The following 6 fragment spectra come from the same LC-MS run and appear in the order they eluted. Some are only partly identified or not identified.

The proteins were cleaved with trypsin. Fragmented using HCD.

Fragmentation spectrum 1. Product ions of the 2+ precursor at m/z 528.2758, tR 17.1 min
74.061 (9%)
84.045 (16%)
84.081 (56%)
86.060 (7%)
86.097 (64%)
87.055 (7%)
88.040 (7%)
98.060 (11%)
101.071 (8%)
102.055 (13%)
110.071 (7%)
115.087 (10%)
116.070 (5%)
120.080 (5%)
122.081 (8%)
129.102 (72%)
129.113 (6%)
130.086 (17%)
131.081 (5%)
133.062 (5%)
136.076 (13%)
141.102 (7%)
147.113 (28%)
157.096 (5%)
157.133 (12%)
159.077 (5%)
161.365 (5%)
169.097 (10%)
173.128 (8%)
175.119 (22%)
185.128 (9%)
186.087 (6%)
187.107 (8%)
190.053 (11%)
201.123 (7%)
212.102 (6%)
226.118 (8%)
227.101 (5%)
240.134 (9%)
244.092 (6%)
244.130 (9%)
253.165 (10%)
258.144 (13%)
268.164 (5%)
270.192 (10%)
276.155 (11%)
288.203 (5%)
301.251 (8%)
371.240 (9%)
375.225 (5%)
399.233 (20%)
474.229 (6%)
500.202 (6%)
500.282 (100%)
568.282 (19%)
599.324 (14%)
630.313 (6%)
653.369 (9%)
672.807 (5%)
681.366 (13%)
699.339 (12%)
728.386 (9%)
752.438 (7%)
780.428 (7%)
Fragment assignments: -
Candidate: not identified
Neutral mass: 1054.537 Da

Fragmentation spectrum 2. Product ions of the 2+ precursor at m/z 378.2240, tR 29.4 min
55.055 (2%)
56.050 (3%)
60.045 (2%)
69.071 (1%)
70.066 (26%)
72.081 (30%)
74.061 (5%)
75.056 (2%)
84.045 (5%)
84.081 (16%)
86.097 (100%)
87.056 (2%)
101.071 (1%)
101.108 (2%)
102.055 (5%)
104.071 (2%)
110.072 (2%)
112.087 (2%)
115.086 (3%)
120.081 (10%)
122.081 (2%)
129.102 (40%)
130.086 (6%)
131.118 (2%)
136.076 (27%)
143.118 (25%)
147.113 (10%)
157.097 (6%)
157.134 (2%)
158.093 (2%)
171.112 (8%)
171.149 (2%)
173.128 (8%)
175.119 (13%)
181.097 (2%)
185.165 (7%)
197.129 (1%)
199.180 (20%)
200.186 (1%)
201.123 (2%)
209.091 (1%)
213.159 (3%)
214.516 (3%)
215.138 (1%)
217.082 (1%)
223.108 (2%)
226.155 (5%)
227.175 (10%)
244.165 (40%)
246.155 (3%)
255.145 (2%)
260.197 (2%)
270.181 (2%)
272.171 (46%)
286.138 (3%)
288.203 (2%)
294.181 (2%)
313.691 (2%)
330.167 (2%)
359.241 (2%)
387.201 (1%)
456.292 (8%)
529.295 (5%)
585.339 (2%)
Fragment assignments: -
Candidate: no reliable match
Neutral mass: 754.433 Da

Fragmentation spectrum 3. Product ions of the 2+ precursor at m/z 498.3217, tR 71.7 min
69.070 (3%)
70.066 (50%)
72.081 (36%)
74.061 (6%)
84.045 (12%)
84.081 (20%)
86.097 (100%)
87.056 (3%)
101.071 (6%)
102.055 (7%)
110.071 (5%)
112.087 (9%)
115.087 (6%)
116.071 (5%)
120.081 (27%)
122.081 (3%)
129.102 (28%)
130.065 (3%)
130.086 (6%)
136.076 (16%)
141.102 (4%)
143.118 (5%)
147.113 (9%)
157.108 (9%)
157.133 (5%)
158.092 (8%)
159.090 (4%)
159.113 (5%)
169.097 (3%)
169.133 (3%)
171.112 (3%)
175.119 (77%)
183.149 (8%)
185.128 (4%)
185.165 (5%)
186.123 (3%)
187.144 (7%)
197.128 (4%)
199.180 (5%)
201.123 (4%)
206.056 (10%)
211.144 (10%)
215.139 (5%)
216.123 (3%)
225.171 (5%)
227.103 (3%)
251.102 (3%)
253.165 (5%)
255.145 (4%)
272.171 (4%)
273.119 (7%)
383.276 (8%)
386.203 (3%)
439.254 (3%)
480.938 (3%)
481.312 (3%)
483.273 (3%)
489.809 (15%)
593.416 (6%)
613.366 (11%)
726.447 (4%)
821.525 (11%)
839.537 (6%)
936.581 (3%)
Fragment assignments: -
Candidate: no confident match
Neutral mass: 994.629 Da

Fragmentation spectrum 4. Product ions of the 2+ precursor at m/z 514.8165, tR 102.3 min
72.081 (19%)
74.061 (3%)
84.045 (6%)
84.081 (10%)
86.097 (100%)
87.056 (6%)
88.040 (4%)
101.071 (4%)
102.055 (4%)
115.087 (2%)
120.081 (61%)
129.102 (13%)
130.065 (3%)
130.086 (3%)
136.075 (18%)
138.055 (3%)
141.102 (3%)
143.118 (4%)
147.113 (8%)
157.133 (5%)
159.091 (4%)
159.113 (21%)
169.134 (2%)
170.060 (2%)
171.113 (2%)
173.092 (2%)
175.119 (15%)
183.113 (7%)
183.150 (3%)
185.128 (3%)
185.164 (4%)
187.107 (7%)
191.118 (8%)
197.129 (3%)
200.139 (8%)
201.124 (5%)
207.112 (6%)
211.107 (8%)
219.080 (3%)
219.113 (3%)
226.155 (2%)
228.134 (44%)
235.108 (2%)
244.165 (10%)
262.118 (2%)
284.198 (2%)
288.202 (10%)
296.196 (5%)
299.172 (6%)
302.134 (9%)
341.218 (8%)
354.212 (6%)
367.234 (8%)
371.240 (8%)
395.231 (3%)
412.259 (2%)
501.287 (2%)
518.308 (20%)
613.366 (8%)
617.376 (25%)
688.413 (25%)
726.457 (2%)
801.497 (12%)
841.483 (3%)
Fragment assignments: -
Candidate: unassigned
Neutral mass: 1027.618 Da

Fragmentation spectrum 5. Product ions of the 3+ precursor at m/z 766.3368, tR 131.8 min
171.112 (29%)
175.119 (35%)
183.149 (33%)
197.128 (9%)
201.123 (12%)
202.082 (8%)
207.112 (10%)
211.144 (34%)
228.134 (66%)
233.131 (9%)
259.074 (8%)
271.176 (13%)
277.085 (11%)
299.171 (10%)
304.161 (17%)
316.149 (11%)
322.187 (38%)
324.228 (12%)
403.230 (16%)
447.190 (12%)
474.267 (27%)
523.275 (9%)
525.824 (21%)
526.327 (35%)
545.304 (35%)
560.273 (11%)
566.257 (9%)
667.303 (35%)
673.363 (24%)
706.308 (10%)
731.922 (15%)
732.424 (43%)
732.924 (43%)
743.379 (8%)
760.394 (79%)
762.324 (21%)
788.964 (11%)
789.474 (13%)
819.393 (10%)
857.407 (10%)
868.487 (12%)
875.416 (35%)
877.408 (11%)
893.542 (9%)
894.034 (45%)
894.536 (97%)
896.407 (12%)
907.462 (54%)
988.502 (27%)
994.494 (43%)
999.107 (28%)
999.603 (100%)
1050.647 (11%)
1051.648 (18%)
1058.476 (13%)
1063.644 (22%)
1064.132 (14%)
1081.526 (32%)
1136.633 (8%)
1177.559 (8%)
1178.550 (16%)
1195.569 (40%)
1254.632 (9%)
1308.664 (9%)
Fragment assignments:
- y1, 175.119
- y2, 322.187
- y4, 566.257
- y5, 667.303
- y8, 1058.476
- b7, 706.308
- b8, 819.393
- y7-18, 877.408
Candidate: TTGDLM(ox)ALM(ox)SDAYEVTEDFR - 90%
Elemental formula: C96H149N23O38S2; Precursor mass error: +0.5 ppm; Neutral mass: 2295.989 Da
Further peaks fit a co-eluting peptide: AVEM(ox)LSDILLNSSFSQAAVER/3 at m/z 766.06, with b2 171.112, y2 304.161, y3 403.230, b4 447.190, y4 474.267, y5 545.304, b5 560.273, y6 673.363, y7 760.394, b8 875.416, y8 907.462, b9 988.502, y9 994.494, y10 1081.526, y11 1195.569

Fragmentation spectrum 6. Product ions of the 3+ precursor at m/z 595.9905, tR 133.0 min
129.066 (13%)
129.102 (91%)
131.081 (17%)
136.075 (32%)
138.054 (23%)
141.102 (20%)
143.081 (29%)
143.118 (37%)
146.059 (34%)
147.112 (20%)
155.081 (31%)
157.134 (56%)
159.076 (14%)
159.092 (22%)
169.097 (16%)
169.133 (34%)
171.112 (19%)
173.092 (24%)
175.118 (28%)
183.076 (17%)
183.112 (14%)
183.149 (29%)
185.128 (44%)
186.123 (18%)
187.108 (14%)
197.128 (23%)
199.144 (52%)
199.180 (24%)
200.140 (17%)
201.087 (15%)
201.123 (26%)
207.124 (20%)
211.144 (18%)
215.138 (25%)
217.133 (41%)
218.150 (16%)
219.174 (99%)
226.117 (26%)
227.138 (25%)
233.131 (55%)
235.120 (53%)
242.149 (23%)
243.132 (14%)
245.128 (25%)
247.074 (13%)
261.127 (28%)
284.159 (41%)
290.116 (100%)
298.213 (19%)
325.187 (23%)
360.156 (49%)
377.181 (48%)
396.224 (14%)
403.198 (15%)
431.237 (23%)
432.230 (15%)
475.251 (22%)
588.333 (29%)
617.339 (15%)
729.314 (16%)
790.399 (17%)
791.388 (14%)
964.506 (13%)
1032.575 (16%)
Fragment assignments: -
Candidate: none found
Neutral mass: 1784.950 Da